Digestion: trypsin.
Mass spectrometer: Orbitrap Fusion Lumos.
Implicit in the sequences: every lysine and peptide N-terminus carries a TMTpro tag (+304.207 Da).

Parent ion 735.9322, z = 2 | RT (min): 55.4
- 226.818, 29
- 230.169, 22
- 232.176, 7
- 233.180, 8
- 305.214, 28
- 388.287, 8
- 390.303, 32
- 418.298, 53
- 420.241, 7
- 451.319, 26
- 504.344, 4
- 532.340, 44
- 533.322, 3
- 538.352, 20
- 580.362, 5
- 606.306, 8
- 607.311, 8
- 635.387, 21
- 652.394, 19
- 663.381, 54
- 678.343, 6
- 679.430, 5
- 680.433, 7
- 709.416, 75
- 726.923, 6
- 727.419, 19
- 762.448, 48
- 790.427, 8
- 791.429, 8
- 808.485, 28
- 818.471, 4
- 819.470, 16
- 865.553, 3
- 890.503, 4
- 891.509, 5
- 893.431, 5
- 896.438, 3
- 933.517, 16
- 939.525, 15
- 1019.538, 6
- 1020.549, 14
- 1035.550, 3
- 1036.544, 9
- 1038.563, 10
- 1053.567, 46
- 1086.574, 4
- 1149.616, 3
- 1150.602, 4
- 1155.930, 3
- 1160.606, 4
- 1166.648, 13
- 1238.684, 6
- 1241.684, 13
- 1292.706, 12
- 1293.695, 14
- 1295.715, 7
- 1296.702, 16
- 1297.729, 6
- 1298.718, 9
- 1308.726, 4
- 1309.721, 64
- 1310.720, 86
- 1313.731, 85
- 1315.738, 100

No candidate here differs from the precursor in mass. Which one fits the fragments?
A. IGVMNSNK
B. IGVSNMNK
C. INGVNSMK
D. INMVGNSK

Option D.

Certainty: 99%
Matched peaks:
cleaved tag: 305.214
a1: 390.303
b1: 418.298
y1: 451.319
a2: 504.344
b2: 532.340
y2: 538.352
a3: 635.387
y3: 652.394
b3: 663.381
y4: 709.416
parent-H2O²⁺: 726.923
parent-NH3²⁺: 727.419
b4: 762.448
y5: 808.485
b5: 819.470
b6: 933.517
y6: 939.525
b7: 1020.549
y7-H2O: 1035.550
y7-NH3: 1036.544
y7: 1053.567